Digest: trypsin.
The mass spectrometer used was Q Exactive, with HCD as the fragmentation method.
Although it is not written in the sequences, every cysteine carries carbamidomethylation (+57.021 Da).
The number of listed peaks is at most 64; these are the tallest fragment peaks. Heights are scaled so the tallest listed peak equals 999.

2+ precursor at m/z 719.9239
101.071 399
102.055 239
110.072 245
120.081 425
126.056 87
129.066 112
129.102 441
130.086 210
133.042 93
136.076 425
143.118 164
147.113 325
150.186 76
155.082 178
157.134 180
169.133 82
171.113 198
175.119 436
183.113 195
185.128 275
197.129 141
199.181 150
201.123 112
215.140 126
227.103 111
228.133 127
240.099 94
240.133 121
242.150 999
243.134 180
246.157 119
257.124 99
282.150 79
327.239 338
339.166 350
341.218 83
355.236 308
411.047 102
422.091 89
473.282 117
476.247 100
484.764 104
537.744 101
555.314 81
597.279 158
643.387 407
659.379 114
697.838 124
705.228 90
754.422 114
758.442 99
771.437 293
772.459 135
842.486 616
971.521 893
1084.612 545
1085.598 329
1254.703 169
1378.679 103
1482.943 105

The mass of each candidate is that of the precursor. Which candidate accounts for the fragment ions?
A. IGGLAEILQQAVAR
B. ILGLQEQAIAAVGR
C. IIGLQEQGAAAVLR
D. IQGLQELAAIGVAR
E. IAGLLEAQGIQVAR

The peptide is IAGLLEAQGIQVAR (E). How many b and y ions match? 5 for A, 2 for B, 1 for C, 3 for D and 12 for E.

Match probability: 0.99
Fragment ions: b3 (242.150), y9 (971.521), y8 (842.486), y10 (1084.612), y1 (175.119), y6 (643.387), immonium Q (101.071), a4 (327.239), b4 (355.236), y7 (771.437), b2 (185.128), immonium E (102.055), GL internal (171.113), a2 (157.134), LE internal (243.134), y12 (1254.703), GL-CO internal (143.118), QV internal (228.133), LE-CO internal (215.140), y2 (246.157), y4 (473.282), y7-NH3 (754.422), AG internal (129.066), AQG internal (257.124), IQV internal (341.218)